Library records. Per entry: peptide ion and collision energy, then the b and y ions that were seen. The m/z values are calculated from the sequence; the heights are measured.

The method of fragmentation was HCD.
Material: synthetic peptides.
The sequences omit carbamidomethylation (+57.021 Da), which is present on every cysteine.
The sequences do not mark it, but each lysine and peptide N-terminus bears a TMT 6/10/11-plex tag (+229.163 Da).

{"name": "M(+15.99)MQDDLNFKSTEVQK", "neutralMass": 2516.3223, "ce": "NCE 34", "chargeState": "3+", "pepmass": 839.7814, "mass_to_charge": [376.276, 504.334, 603.403, 639.395, 712.929, 732.445, 751.332, 769.951, 799.410, 826.493, 833.493, 866.359, 884.006, 920.525], "RelativeIntensity": [50, 40, 40, 20, 30, 20, 10, 10, 20, 100, 30, 20, 40, 40], "annotation": ["y1", "y2", "y3", "y7^2", "y8^2", "y4", "b4", "y9^2", "b9^2", "y10^2", "y5", "b5", "y11^2", "y6"]}

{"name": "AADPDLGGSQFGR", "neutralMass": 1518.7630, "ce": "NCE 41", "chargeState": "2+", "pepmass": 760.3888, "mass_to_charge": [175.119, 232.140, 301.207, 372.244, 379.209, 487.271, 507.267, 584.324, 594.299, 651.321, 699.351, 708.342, 812.435, 821.426, 869.457, 926.478, 936.453, 1013.510, 1033.506, 1141.569, 1148.533, 1219.570], "RelativeIntensity": [19, 6, 37, 23, 6, 100, 4, 1, 3, 4, 34, 8, 4, 56, 4, 3, 3, 2, 62, 1, 1, 1], "annotation": ["y1", "y2", "b1", "b2", "y3", "b3", "y4", "b4", "y5", "y6", "b5", "y7", "b6", "y8", "b7", "b8", "y9", "b9", "y10", "b10", "y11", "y12"]}

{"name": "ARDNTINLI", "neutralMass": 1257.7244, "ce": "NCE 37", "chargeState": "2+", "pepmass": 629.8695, "mass_to_charge": [132.102, 245.186, 343.693, 394.217, 450.759, 457.308, 507.780, 564.322, 572.335, 787.426, 900.510, 1014.553, 1127.637], "RelativeIntensity": [3, 8, 3, 15, 13, 1, 100, 17, 4, 5, 4, 14, 1], "annotation": ["y1", "y2", "b4^2", "b5^2", "b6^2", "b2", "b7^2", "b8^2", "b3", "b5", "b6", "b7", "b8"]}

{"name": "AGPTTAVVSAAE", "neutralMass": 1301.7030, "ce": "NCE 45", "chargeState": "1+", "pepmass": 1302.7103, "mass_to_charge": [148.060, 219.098, 301.207, 358.229, 455.282, 556.329, 657.377, 728.414, 827.482], "RelativeIntensity": [3, 3, 100, 80, 9, 38, 51, 25, 6], "annotation": ["y1", "y2", "b1", "b2", "b3", "b4", "b5", "b6", "b7"]}

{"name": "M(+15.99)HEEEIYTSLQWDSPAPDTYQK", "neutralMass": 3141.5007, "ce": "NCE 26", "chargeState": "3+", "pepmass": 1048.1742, "mass_to_charge": [376.276, 451.200, 490.766, 504.334, 507.742, 574.811, 589.273, 618.327, 639.797, 643.307, 683.313, 768.445, 803.885, 832.910, 896.924, 901.392, 954.438, 980.525, 997.954, 1014.476, 1051.562, 1148.615, 1177.540, 1235.647, 1278.587, 1350.674, 1536.753], "RelativeIntensity": [23, 18, 53, 21, 41, 66, 28, 23, 19, 6, 17, 20, 60, 7, 16, 14, 21, 100, 28, 35, 11, 79, 22, 30, 8, 23, 15], "annotation": ["y1", "b5^2", "y6^2", "y2", "b6^2", "y8^2", "b7^2", "y9^2", "b8^2", "b3", "b9^2", "y4", "b11^2", "y12^2", "b12^2", "b5", "b13^2", "y6", "b14^2", "b6", "y7", "y8", "b7", "y9", "b8", "y10", "y11"]}

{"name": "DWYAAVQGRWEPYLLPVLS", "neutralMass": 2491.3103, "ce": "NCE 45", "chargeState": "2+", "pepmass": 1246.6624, "mass_to_charge": [219.134, 345.197, 415.255, 531.276, 638.835, 694.340, 731.875, 765.377, 796.396, 836.414, 844.923, 926.454, 935.482, 982.996, 1039.538, 1063.541, 1120.562, 1137.599, 1276.664, 1429.784, 1591.786], "RelativeIntensity": [6, 100, 4, 37, 10, 36, 2, 39, 17, 46, 12, 17, 25, 6, 2, 10, 2, 3, 3, 1, 2], "annotation": ["y2", "b1", "y4", "b2", "b9^2", "b3", "b10^2", "b4", "b11^2", "b5", "b12^2", "b13^2", "b6", "b14^2", "b15^2", "b7", "b8", "b17^2", "b9", "y12", "b11"]}

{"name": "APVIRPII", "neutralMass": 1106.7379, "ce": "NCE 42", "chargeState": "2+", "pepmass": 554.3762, "mass_to_charge": [132.102, 245.186, 301.207, 342.239, 383.760, 398.260, 432.287, 488.829, 497.328, 498.340, 610.413, 611.424, 710.492, 766.514, 807.545], "RelativeIntensity": [2, 9, 89, 22, 35, 10, 6, 4, 100, 70, 28, 21, 6, 3, 68], "annotation": ["y1", "y2", "b1", "y3", "b5^2", "b2", "b6^2", "b7^2", "b3", "y4", "b4", "y5", "y6", "b5", "y7"]}

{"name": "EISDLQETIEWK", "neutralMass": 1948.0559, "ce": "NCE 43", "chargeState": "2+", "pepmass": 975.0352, "mass_to_charge": [359.213, 376.276, 472.297, 559.329, 562.355, 674.356, 691.398, 787.440, 804.482, 905.529, 915.498, 1034.572, 1044.541, 1145.589], "RelativeIntensity": [100, 38, 24, 11, 28, 78, 11, 14, 8, 3, 10, 1, 7, 4], "annotation": ["b1", "y1", "b2", "b3", "y2", "b4", "y3", "b5", "y4", "y5", "b6", "y6", "b7", "b8"]}

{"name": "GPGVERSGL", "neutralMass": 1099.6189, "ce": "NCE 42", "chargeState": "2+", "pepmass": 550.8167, "mass_to_charge": [132.102, 189.123, 276.155, 287.192, 384.244, 407.725, 413.243, 432.257, 441.266, 456.759, 485.269, 540.334, 561.299, 660.367, 669.377, 717.389, 814.442], "RelativeIntensity": [24, 28, 10, 53, 2, 8, 43, 36, 58, 6, 10, 100, 7, 4, 47, 11, 34], "annotation": ["y1", "y2", "y3", "b1", "b2", "y8^2", "b6^2", "y4", "b3", "b7^2", "b8^2", "b4", "y5", "y6", "b5", "y7", "y8"]}

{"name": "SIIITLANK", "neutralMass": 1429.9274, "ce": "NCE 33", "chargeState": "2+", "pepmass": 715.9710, "mass_to_charge": [317.202, 376.276, 430.286, 490.319, 543.370, 561.356, 656.454, 674.440, 757.502, 775.488, 870.586, 888.572, 941.623, 1001.656, 1055.666, 1114.740], "RelativeIntensity": [51, 34, 86, 45, 100, 65, 76, 42, 47, 80, 24, 61, 22, 41, 6, 12], "annotation": ["b1", "y1", "b2", "y2", "b3", "y3", "b4", "y4", "b5", "y5", "b6", "y6", "b7", "y7", "b8", "y8"]}

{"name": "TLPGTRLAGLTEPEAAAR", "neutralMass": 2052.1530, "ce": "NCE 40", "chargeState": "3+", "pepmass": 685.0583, "mass_to_charge": [175.119, 246.156, 307.666, 317.193, 331.218, 388.230, 428.266, 444.302, 484.808, 517.273, 520.327, 541.355, 548.837, 598.376, 605.379, 614.326, 655.903, 677.875, 699.424, 720.425, 728.399, 743.368, 756.910, 768.951, 805.436, 833.472, 844.416, 861.979, 868.991, 904.509, 940.028, 957.500, 1014.521, 1085.559, 1198.643, 1310.799, 1439.842], "RelativeIntensity": [71, 6, 7, 7, 44, 50, 19, 65, 2, 6, 2, 1, 10, 13, 11, 100, 15, 2, 10, 77, 2, 13, 3, 6, 35, 43, 32, 14, 19, 9, 12, 11, 37, 35, 27, 1, 5], "annotation": ["y1", "y2", "y6^2", "y3", "b1", "y4", "b6^2", "b2", "b7^2", "y5", "b8^2", "b3", "b9^2", "b4", "b10^2", "y6", "b11^2", "y13^2", "b5", "b12^2", "y14^2", "y7", "y15^2", "b13^2", "y16^2", "b14^2", "y8", "y17^2", "b15^2", "b16^2", "b17^2", "y9", "y10", "y11", "y12", "b11", "b12"]}

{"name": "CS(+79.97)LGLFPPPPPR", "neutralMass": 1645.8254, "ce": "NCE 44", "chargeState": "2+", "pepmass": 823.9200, "mass_to_charge": [175.119, 272.172, 369.224, 390.201, 466.277, 563.330, 629.323, 660.383, 727.305, 807.451, 840.389, 977.557, 1090.641], "RelativeIntensity": [80, 33, 36, 58, 71, 72, 50, 100, 18, 22, 28, 25, 14], "annotation": ["y1", "y2", "y3", "b1", "y4", "y5", "y11^2", "y6", "b4", "y7", "b5", "y9", "y10"]}

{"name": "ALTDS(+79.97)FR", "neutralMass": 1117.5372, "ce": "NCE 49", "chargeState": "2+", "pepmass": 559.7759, "mass_to_charge": [175.119, 301.207, 322.187, 414.291, 515.339, 630.366], "RelativeIntensity": [100, 56, 19, 32, 14, 15], "annotation": ["y1", "b1", "y2", "b2", "b3", "b4"]}